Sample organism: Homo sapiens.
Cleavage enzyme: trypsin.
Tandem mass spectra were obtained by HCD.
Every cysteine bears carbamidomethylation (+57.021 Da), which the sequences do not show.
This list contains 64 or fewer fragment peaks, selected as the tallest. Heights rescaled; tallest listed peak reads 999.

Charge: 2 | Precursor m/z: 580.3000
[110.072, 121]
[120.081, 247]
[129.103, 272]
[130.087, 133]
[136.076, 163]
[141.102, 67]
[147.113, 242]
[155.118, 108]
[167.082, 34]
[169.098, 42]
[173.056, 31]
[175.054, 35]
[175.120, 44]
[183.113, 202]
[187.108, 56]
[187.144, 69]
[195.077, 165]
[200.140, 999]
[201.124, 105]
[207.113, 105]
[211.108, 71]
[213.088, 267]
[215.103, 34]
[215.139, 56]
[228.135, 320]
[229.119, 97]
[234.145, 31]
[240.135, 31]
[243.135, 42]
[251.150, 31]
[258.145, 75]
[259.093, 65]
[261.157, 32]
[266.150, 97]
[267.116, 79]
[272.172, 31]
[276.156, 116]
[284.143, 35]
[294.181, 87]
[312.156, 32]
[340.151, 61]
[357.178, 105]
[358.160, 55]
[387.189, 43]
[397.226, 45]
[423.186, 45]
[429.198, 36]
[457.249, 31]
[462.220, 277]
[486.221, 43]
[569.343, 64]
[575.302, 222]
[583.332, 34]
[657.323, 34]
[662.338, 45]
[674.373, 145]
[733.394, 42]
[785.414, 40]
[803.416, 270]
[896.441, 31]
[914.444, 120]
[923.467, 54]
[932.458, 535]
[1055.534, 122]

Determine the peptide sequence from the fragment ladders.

Taking the precursor at m/z 580.3000 with its charge of 2+, we get a neutral mass of 1158.585 Da.

y-ion ladder, read starting at the C-terminus, from H2O plus a proton (19.018):
y1 147.113: +128.095 = K
y2 276.156: +129.043 = E
y? 462.220: +186.064 = possibly W, or A + D, or E + G (order not shown)
y? 575.302: +113.082 = L/I
y? 674.373: +99.071 = V
y? 803.416: +129.043 = E
y? 932.458: +129.042 = tentatively E
From the end of the y ladder to the whole peptide (MH+): 227.13 = possibly A + R, or L/I + N, or Q + V (order not shown)

Reading the b ions from the N-terminus, with a proton (1.007) as the start:
b2 228.135: +227.128 = possibly A + R, or L/I + N, or Q + V (order not shown)
b3 357.178: +129.043 = tentatively E
b4 486.221: +129.043 = E

The steps fix [227.128 Da][129.043 Da]EVL[186.064 Da]EK, where a mass stands for residues that they leave open. L stands for leucine or isoleucine, which have the same mass.

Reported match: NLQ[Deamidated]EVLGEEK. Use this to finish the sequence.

227.128 = NL (calculated 227.127)
129.043 = Q[Deamidated] (calculated 129.043)
186.064 = GE (calculated 186.064)
Its calculated mass is 1158.577 Da, and the precursor gives 1158.585.

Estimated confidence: 99%
Peak labels: y1-H2O at 129.103, y1-NH3 at 130.087, y1 at 147.113, a2 at 200.140, int. EV-CO at 201.124, b2-NH3 at 211.108, int. LQ[Deamidated]-CO at 215.139, b2 at 228.135, int. EV at 229.119, int. LQ[Deamidated] at 243.135, y2-H2O at 258.145, int. Q[Deamidated]E at 259.093, y2 at 276.156, b3-NH3 at 340.151, b3 at 357.178, int. Q[Deamidated]EV at 358.160, y3-H2O at 387.189, int. LGEE at 429.198, y4 at 462.220, b4 at 486.221, y5 at 575.302, y6 at 674.373, y7 at 803.416, y8-H2O at 914.444, y8 at 932.458